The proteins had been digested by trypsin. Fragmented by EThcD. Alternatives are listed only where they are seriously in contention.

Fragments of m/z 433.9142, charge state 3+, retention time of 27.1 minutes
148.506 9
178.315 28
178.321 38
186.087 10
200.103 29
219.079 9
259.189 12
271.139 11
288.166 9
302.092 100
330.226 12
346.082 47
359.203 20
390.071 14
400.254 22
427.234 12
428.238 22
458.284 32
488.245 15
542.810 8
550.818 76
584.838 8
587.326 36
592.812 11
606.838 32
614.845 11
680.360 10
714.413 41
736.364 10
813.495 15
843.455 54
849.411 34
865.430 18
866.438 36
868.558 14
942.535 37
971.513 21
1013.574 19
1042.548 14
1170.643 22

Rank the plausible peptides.
1. AQAAEIIEQAKK, confident

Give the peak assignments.
* 550.818 = y10++
* 614.845 = y11++
* 259.189 = z2
* 330.226 = z3
* 458.284 = z4
* 587.326 = z5
* 813.495 = z7
* 942.535 = z8
* 1013.574 = z9
* 542.810 = z10++
* 606.838 = z11++
* 200.103 = b2
* 271.139 = b3
* 288.166 = c3
* 359.203 = c4
* 488.245 = c5
* 714.413 = c7
* 843.455 = c8
* 971.513 = c9
* 1042.548 = c10
* 1170.643 = c11
* 680.360 = b7-NH3
* 428.238 = precursor-NH3+++

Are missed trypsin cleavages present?
1 altogether: after K11.